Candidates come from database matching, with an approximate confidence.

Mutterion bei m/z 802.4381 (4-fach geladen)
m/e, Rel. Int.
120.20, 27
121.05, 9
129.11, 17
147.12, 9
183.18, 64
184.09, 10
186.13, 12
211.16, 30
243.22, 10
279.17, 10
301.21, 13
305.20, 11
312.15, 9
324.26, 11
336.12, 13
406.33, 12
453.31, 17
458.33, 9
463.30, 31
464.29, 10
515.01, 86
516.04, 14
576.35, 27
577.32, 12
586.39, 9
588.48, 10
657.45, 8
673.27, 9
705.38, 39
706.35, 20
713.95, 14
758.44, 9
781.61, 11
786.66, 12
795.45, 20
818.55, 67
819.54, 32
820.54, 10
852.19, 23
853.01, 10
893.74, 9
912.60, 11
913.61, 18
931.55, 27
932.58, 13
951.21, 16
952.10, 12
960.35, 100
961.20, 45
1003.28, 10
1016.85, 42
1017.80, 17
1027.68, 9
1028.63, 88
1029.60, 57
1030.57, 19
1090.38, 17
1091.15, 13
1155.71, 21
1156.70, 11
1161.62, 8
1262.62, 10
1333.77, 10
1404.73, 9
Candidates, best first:
  GKDTIAATGNILRDYLTDLFPILELGTSAK (secure)
Modifications: none
Chemical formula: C144H236N36O46
Theoretical neutral mass: 3205.7234 Da
Error: -0.0 ppm
Explained intensity: 69%
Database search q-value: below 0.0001
Protein: Isocitrate dehydrogenase [NADP] (MSMEG_1654, A0QSZ3)
Protein positions: 538-567
Organism: Mycolicibacterium smegmatis
Precursor neutral mass: 3205.723 Da
Peak assignments: 147.12 is y1; 305.20 is y3; 406.33 is y4; 463.30 is y5; 576.35 is y6; 705.38 is y7; 818.55 is y8; 931.55 is y9; 1028.63 is y10; 515.01 is y10(2+); 588.48 is y11(2+); 186.13 is b2; 301.21 is b3; 586.39 is b6; 657.45 is b7; 758.44 is b8; 1155.71 is b12; 713.95 is b14(2+); 795.45 is b15(2+); 852.19 is b16(2+); 960.35 is b18(2+); 1016.85 is b19(2+); 1090.38 is b20(2+); 129.11 is y1-H2O; 913.61 is y9-H2O; 786.66 is b15-H2O(2+); 893.74 is b17-H2O(2+); 951.21 is b18-H2O(2+); 120.20 is imm F; 464.29 is y5+i; 577.32 is y6+i; 706.35 is y7+i; 819.54 is y8+i; 932.58 is y9+i; 1029.60 is y10+i; 1156.70 is b12+i

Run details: Sample origin: Mycolicibacterium smegmatis. Sample conditions: material: whole cells; medium: Middlebrook 7H9; time: mid-exponential phase (OD600 0.8); genotype: wild type. The sample was digested using trypsin. Run on Orbitrap Fusion. Expect fragment mass errors of up to 0.5 m/z.